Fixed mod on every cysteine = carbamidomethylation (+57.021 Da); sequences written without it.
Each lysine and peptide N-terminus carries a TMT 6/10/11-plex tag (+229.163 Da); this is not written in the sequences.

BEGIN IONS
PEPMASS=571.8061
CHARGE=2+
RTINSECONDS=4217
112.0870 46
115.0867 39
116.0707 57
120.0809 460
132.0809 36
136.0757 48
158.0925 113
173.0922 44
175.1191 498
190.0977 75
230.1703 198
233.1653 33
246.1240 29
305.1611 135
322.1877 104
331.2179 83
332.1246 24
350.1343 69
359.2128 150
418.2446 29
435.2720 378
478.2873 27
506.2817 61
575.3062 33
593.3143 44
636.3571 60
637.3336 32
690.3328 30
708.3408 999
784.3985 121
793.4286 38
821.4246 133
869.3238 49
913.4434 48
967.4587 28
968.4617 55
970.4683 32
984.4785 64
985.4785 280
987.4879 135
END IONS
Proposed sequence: EFSDIFR (confident, 99%)
Modifications: only the fixed ones
Chemical formula: C50[13C]4H80N11[15N]O15
Bonds covered: 6 of 6
Order not shown by the fragments: none
Assignments: immonium R-NH3 (112.09), immonium F (120.08), y1-NH3+ (158.09), y1+ (175.12), tag ion (230.17), y2-NH3+ (305.16), y2+ (322.19), a1+ (331.22), int FSD-H2O (332.12), int FSD (350.13), b1+ (359.21), y3-NH3+ (418.24), y3+ (435.27), a2+ (478.29), b2+ (506.28), b3-H2O+ (575.31), b3+ (593.31), y5+ (637.33), b4-H2O+ (690.33), b4+ (708.34), y6+ (784.40), a5+ (793.43), b5+ (821.42)

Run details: Taxon: Homo sapiens. Experimental condition: strain: HEK293; material: cell lysate; treatment: anti-myc co-immunoprecipitation (PMP22 bait); extract: anti-myc immunoprecipitate; method: TMT 6-plex, MudPIT LC-MS/MS. Proteins were digested with trypsin. The fragments were produced by HCD.